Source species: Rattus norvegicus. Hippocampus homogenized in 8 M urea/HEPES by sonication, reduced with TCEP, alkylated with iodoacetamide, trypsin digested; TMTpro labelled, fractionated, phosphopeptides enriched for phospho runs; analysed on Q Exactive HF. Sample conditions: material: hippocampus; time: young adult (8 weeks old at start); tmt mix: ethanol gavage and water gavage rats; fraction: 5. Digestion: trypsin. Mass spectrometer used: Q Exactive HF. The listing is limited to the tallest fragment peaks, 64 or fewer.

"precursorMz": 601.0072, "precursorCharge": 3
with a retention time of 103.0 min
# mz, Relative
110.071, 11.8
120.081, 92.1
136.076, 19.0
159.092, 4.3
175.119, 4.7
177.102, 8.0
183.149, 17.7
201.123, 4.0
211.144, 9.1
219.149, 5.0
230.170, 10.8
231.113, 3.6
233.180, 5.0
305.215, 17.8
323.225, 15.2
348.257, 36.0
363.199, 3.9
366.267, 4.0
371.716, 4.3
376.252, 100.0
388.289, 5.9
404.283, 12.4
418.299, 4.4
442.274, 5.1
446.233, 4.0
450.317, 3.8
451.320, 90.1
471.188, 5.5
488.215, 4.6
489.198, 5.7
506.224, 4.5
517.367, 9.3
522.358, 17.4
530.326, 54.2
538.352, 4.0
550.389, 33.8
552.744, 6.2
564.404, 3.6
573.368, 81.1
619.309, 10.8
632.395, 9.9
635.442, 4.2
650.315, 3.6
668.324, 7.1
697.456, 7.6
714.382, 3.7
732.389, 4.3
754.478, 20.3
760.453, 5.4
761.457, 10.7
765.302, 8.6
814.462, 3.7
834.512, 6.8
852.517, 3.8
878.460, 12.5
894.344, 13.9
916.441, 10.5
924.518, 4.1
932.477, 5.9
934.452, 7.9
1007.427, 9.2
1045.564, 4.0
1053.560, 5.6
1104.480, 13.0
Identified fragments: y1 = 451.320, y2 = 550.389, y3 = 697.456, y4 = 754.478, b4 = 506.224, b5 = 619.309, b6 = 732.389, b8 = 934.452, b4-H2O = 488.215, b4-NH3 = 489.198, b6-H2O = 714.382, b8-H2O = 916.441, imm. F = 120.081, tag ion = 305.215
Shortlist:
#1 QFTELLSDIGFVK[TMTpro] (confident, 99%)
Formula: C78[13C]7H134N16[15N]2O24; Share of listed intensity explained: 34%; Backbone bonds with an ion: 8 of 12; Protein match: RNA helicase (Dhx57, A0A0G2JZH9); Organism: Rattus norvegicus; Stretches of unproven order: Q1-E4, S7-D8